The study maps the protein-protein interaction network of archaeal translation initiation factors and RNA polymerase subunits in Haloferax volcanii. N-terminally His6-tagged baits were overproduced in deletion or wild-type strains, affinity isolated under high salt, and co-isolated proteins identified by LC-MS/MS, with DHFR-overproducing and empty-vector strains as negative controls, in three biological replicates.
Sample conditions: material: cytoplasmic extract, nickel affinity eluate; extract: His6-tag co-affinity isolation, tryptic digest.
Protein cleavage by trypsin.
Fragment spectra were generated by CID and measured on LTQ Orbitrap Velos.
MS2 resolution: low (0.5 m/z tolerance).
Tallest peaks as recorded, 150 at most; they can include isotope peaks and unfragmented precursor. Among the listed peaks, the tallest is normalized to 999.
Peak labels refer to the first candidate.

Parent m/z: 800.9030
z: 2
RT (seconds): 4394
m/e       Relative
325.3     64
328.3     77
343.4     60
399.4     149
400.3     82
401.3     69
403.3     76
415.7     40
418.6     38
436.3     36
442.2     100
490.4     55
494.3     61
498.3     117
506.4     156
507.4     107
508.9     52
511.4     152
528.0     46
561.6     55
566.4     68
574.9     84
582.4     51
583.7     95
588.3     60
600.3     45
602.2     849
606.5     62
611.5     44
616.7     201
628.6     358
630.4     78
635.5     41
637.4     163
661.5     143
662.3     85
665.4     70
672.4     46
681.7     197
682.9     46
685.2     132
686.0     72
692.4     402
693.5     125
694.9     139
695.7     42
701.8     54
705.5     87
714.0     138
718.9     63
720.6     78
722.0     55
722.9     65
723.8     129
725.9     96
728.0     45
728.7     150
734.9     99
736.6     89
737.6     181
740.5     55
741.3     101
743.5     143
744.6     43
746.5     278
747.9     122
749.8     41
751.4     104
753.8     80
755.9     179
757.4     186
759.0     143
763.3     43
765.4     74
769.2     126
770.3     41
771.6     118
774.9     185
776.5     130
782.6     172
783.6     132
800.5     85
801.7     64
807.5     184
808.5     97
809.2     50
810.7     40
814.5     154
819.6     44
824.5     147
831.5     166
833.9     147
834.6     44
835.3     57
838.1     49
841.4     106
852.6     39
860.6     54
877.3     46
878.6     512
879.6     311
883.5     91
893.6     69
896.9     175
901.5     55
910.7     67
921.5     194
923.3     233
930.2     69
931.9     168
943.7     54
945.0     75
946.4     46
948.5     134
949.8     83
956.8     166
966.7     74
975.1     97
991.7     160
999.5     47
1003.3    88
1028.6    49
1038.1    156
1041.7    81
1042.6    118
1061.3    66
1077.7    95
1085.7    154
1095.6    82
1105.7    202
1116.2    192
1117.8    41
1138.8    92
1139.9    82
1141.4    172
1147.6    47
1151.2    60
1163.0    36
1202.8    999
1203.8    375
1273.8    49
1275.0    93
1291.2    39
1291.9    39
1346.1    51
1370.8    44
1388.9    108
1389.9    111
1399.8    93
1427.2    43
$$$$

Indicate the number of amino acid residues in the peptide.
Number of residues: 15.

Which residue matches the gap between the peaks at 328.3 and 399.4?
The two peaks differ by 71.1; this matches alanine (A), residue mass 71.0.

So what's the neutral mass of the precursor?
It comes to 1599.791 Da, via (m/z − 1.00728) × 2.

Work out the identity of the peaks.
506.4 y4, 635.5 y5, 692.4 y6, 807.5 y7, 878.6 y8, 991.7 y9, 1105.7 y10, 1202.8 y11, 602.2 y11^2, 1273.8 y12, 1388.9 y13, 328.3 b3, 399.4 b4, 966.7 b10, 1095.6 b11, 860.6 y8-H2O, 628.6 y12-H2O^2, 1370.8 y13-H2O, 705.5 b7-H2O, 776.5 b8-H2O, 1077.7 b11-H2O, 693.5 y6 isotope, 808.5 y7 isotope, 879.6 y8 isotope, 1203.8 y11 isotope, 1389.9 y13 isotope

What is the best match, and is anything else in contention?
LVDAPNLADGEAIM[Oxidation]R
Confidence in the match: 99%

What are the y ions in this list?
y4, y5, y6, y7, y8, y9, y10, y11, y12 and y13.